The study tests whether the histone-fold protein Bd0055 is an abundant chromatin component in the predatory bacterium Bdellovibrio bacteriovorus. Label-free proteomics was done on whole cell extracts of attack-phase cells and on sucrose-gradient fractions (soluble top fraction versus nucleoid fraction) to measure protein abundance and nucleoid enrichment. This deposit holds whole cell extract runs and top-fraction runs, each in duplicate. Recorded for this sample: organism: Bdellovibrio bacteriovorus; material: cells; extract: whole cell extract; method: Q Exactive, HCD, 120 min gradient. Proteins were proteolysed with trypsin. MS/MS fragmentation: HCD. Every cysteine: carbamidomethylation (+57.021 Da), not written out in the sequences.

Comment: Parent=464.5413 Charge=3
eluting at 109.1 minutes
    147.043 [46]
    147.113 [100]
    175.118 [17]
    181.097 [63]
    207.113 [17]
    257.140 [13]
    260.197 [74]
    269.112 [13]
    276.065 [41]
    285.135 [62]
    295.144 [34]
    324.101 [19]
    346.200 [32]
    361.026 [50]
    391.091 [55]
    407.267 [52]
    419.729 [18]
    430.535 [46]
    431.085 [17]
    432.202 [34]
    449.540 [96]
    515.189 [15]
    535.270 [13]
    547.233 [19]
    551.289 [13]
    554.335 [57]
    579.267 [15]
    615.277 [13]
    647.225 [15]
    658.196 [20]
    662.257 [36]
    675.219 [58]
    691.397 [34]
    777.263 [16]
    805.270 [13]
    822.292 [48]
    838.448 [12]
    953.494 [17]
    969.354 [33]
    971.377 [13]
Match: YCDDFHFFIK
Conf.: confident, 99%
Modified residues: only the fixed ones; Chemical formula: C67H86N14O17S; Monoisotopic mass: 1390.6016 Da; Precursor error: +0.3 ppm; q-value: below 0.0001; Species: Bdellovibrio bacteriovorus; Neutral mass: 1390.602 Da; Residues whose order the peaks leave open: Y1-C2
Identified fragments: y1 at 147.113 | y2 at 260.197 | y3 at 407.267 | y4 at 554.335 | y5 at 691.397 | y5++ at 346.200 | y6 at 838.448 | y6++ at 419.729 | y7 at 953.494 | b2 at 324.101 | CDD internal at 391.091 | FHF internal at 432.202 | DDFH internal at 515.189 | DFHF internal at 547.233